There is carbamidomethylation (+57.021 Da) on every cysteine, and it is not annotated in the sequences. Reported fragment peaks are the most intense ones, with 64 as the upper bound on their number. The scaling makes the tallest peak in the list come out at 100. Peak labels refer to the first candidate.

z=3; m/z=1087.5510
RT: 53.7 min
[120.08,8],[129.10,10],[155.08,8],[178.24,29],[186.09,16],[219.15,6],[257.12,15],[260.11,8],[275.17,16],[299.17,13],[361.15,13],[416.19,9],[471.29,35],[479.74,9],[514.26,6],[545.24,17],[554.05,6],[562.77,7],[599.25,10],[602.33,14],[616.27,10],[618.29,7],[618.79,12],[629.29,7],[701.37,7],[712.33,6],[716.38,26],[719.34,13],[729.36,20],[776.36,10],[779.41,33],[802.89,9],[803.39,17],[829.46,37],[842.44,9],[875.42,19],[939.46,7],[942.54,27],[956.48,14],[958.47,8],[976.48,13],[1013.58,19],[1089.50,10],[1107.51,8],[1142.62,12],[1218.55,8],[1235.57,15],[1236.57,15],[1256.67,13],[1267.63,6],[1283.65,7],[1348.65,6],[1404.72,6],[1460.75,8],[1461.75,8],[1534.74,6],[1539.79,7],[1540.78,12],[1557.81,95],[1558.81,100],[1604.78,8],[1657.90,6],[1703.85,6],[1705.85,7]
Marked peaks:
y3 +GAK 275.17
y5 +PV 471.29
y6 +M 602.33
y7 +N 716.38
y8 +L 829.46
y9 +L 942.54
y10 +A 1013.58
y11 +E 1142.62
y12 +N 1256.67
y14 +GF 1460.75
y15 +P 1557.81
y15^2 779.41
b6 719.34
b7 +G 776.36
b8 +V 875.42
b9 +T 976.48
b10 +M 1107.51
b11 +Q 1235.57
b11^2 618.29
b12 +I 1348.65
b15 +GQA 1604.78
b15^2 802.89
b16 +V 1703.85
y1-H2O 129.10
y15-H2O 1539.79
y15-NH3 1540.78
b9-H2O 958.47
b9-H2O^2 479.74
b10-H2O 1089.50
b11-NH3 1218.55
a2 219.15
internal-PG 155.08
internal-GQ 186.09
internal-GQA 257.12
internal-MQ 260.11
internal-QIG 299.17
internal-TMQ 361.15
internal-PGFN 416.19
internal-PGFNE 545.24
internal-PGFNEA 616.27
imm. F 120.08
b15^2 13C 803.39
b11 13C 1236.57
y14 13C 1461.75
y15 13C 1558.81
Best hit: VFDKNDGVTMQIGQAVPGFNEALLNMPVGAK
Estimated confidence: very strong, 99%
Modified residues: none
Calculated mass: 3259.6370 Da
Share of listed intensity explained: 81%
Backbone bonds with an ion: 19 of 30
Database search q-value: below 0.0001
Observed mass: 3259.631 Da

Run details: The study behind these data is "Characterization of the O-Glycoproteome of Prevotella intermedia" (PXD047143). Taxonomy: Prevotella intermedia ATCC 25611 = DSM 20706. Sample conditions: strain: ATCC 25611. The proteins had been digested by trypsin. Note that the instrument was Orbitrap Fusion Lumos.